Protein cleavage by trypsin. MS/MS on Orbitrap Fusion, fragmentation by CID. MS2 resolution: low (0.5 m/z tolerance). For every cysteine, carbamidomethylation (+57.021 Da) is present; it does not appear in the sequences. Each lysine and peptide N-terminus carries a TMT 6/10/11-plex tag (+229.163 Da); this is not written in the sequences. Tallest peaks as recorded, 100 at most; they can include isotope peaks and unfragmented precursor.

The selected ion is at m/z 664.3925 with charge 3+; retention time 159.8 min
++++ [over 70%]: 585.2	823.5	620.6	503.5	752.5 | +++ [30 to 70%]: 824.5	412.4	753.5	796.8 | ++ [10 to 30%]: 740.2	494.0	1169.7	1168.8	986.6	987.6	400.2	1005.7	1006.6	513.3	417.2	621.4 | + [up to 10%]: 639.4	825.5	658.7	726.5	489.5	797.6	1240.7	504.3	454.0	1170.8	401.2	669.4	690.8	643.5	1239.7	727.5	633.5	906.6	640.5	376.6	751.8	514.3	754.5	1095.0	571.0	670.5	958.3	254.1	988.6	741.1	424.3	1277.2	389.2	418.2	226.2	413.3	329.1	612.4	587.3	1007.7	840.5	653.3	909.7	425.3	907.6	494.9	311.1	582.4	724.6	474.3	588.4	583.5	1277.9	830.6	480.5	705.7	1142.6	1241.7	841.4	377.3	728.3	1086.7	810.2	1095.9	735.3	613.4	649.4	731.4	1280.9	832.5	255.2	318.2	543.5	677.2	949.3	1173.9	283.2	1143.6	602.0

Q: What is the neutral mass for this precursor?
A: 1990.156 Da, calculated as (m/z − 1.00728) × 3.

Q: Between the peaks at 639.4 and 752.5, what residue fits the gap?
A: Gap of 113.1 observed, consistent with residue mass 113.1 for leucine or isoleucine (L/I).

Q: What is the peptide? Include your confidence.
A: VPGVGLPGVYPGGVLPGAR (near certain)

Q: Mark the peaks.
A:
- y(4), 400.2
- y(4) isotope, 401.2
- y(9)++, 412.4
- y(10)++, 494.0
- b(9)++, 503.5
- y(5), 513.3
- y(5) isotope, 514.3
- b(10)++, 585.2
- y(6), 612.4
- y(6) isotope, 613.4
- y(13)++, 620.6
- b(11)++, 633.5
- b(5), 639.4
- b(5) isotope, 640.5
- precursor-H2O+++, 658.7
- y(7), 669.4
- y(8), 726.5
- y(8) isotope, 727.5
- b(14)++, 740.2
- b(6), 752.5
- b(6) isotope, 753.5
- b(15)++, 796.8
- y(9), 823.5
- y(9) isotope, 824.5
- b(8), 906.6
- b(8) isotope, 907.6
- y(10), 986.6
- b(9), 1005.7
- y(12), 1142.6
- y(12) isotope, 1143.6
- b(10), 1168.8
- y(13), 1239.7